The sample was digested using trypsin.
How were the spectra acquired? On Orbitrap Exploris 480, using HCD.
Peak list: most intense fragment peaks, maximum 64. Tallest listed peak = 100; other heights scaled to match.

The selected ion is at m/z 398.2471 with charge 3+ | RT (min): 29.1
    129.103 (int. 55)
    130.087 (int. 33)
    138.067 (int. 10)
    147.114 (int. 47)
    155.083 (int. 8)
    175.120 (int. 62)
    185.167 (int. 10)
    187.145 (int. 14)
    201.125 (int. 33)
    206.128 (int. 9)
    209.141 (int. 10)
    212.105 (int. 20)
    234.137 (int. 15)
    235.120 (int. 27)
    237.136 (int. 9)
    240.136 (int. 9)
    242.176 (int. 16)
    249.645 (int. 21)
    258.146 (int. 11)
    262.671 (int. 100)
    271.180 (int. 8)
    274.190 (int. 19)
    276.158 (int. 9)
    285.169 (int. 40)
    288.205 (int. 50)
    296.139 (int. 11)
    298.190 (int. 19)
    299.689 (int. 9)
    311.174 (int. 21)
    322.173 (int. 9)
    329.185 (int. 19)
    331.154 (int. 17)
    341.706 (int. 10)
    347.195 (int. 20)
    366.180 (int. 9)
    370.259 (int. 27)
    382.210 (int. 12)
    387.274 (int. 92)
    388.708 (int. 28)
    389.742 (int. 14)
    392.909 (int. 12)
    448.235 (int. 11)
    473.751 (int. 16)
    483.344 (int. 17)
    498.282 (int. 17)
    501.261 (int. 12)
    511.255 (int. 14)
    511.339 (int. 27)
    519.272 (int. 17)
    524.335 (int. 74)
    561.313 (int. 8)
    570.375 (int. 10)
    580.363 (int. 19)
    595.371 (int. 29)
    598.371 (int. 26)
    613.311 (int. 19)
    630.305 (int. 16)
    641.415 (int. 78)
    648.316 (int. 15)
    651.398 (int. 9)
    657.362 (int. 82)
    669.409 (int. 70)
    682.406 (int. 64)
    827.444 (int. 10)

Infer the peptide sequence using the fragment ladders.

Charge 3+ and m/z 398.2471 put the neutral mass of the precursor at 1191.719 Da.

y ions, from the C-terminus, starting at water plus a proton (19.018):
y1 175.120: +156.102 = R
y2 288.205: +113.085 = L/I
y3 387.274: +99.069 = V
y4 524.335: +137.061 = H
y5 595.371: +71.036 = A
y6 682.406: +87.035 = S
Intact peptide (MH+) less the final y ion: 510.32 = unidentified residues

From a start of one proton (1.007), the b ions read from the N-terminal end:
b2 285.169: +284.162 = a gap that fits Q + R (order open)
b4 511.339: +226.170 = maybe L/I + L/I
b5 598.371: +87.032 = S
b6 669.409: +71.038 = A

So far the sequence reads <gap 284.162><gap 226.170>SAHVLR, with masses in place of the unread parts. Each L may be isoleucine.

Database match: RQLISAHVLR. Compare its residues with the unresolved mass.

Gap 284.162 -> RQ (284.160)
Gap 226.170 -> LI (226.168)
Peptide mass: 1191.720 Da (calculated).

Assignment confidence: 99%
Labelled peaks: 175.12 y1 | 201.13 int IS | 209.14 int HV-CO | 237.14 int HV | 262.67 y4^2+ | 271.18 y2-NH3 | 285.17 b2 | 288.21 y2 | 296.14 int SAH | 298.19 y5^2+ | 299.69 b5^2+ | 341.71 y6^2+ | 370.26 a3 | 387.27 y3 | 483.34 a4 | 511.34 b4 | 524.34 y4 | 570.38 a5 | 580.36 b5-H2O | 595.37 y5 | 598.37 b5 | 641.42 a6 | 651.40 b6-H2O | 669.41 b6 | 682.41 y6